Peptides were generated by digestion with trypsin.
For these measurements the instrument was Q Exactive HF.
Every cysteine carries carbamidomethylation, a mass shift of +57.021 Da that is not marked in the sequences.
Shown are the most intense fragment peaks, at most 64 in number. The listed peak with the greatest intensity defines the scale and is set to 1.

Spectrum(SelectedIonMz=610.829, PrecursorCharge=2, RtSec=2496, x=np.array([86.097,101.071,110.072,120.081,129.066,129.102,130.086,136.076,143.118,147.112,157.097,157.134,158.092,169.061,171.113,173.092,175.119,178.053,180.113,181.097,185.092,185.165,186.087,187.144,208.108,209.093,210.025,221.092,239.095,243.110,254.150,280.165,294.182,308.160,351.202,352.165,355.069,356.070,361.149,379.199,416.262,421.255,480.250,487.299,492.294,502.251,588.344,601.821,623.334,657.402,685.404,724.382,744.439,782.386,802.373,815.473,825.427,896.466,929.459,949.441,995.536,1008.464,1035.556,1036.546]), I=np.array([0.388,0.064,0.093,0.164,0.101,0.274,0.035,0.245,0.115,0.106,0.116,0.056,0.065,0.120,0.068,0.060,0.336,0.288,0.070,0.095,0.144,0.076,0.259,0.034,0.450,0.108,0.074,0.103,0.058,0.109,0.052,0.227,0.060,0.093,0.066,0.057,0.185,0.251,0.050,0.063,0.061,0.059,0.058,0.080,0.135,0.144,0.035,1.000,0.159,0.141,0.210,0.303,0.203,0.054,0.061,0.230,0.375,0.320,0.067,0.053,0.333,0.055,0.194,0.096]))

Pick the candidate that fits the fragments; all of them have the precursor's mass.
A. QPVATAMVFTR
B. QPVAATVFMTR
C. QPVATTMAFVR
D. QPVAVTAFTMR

C; QPVATTMAFVR. The b and y ions that match come to 5 for A, 4 for B, 8 for C and 4 for D.

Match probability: 99%
Interpreted peaks:
| m/z | ion |
|---|---|
| 175.12 | y1 |
| 421.26 | y3 |
| 492.29 | y4 |
| 623.33 | y5 |
| 724.38 | y6 |
| 825.43 | y7 |
| 896.47 | y8 |
| 995.54 | y9 |
| 158.09 | y1-NH3 |
| 208.11 | b2-H2O |
| 209.09 | b2-NH3 |
| 308.16 | b3-NH3 |
| 379.20 | b4-NH3 |
| 480.25 | b5-NH3 |
| 782.39 | b8-H2O |
| 929.46 | b9-H2O |
| 101.07 | a1 |
| 601.82 | prec-H2O++ |
| 143.12 | int(VA-CO) |
| 171.11 | int(VA) |
| 173.09 | int(AT) |
| 120.08 | F immonium |